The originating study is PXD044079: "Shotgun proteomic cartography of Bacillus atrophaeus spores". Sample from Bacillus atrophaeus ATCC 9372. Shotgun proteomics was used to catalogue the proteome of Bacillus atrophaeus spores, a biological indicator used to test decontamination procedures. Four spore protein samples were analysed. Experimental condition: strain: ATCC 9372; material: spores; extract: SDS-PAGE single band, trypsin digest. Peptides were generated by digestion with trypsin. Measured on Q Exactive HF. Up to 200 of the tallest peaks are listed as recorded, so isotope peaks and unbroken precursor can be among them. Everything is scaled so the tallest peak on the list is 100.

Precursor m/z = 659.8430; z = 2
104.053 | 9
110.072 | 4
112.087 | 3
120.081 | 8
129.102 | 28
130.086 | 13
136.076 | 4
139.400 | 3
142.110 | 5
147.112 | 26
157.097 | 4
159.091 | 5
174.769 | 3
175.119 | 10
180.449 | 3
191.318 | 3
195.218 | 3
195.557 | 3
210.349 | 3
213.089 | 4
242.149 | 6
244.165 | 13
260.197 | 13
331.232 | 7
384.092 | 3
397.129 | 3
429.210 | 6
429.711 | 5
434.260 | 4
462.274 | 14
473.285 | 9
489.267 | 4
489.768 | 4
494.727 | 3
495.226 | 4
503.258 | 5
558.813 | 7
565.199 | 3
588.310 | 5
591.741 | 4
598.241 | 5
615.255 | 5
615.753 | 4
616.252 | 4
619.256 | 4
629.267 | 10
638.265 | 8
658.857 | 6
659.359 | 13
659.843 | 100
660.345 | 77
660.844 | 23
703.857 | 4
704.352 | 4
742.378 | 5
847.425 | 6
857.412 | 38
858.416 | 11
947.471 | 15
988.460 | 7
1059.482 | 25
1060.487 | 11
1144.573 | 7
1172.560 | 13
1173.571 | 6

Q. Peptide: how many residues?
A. The peptide has 12 residues.

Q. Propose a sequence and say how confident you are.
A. SDRQAALDMALK
Confidence in the match: 0.99
Next best: n/a

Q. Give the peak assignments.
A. [(104.053, "immonium M"), (112.087, "immonium R-NH3"), (129.102, "y1-H2O"), (130.086, "y1-NH3"), (147.112, "y1"), (260.197, "y2"), (331.232, "y3"), (429.210, "b8^2"), (429.711, "b8^2 M+1"), (462.274, "y4"), (494.727, "b9^2"), (495.226, "b9^2 M+1"), (558.813, "y10^2"), (659.843, "precursor^2"), (660.345, "precursor^2 M+1"), (660.844, "precursor^2 M+2"), (742.378, "b7"), (857.412, "b8"), (858.416, "b8 M+1"), (988.460, "b9"), (1059.482, "b10"), (1060.487, "b10 M+1"), (1144.573, "a11"), (1172.560, "b11"), (1173.571, "b11 M+1")]

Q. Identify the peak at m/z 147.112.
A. m/z 147.112: y1, the last residue (K), charge 1+.

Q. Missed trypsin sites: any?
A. 1; cleavage was missed after R3.